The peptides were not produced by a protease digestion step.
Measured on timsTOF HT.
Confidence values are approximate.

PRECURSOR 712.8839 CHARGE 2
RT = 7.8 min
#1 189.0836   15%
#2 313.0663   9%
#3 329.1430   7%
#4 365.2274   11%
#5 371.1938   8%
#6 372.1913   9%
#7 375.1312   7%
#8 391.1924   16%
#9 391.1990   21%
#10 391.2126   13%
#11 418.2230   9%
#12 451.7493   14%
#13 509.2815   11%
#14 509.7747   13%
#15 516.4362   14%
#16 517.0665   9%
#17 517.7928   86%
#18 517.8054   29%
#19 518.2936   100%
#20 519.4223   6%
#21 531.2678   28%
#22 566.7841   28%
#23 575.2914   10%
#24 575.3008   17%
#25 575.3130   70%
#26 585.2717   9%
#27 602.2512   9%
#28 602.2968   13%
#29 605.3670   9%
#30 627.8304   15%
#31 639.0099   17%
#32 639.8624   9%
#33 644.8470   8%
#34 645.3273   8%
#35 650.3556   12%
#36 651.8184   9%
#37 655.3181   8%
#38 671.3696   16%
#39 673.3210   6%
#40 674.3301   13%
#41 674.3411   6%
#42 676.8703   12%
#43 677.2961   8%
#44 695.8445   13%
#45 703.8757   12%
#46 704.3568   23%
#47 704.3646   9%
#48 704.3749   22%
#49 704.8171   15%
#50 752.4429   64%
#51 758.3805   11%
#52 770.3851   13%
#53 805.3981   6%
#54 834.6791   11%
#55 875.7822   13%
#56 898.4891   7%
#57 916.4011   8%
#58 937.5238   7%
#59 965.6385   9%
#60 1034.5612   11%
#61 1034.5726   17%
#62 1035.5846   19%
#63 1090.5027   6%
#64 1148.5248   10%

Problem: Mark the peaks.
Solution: y(4) at 371.1938, y(7) at 752.4429, y(9) at 937.5238, y(10) at 1034.5726, y(10)^2+ at 517.7928, y(11)^2+ at 575.3008, b(3) at 391.1990, b(5) at 602.2968, b(7) at 770.3851, b(8) at 898.4891, y(5)-H2O at 509.2815, b(5)-NH3 at 585.2717, b(6)-H2O at 655.3181, precursor-H2O^2+ at 703.8757, precursor-NH3^2+ at 704.3749, y(10)^2+ iso1 at 518.2936, y(10) iso1 at 1035.5846

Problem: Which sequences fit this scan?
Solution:
#1 FKDPNAPKRPPSA: secure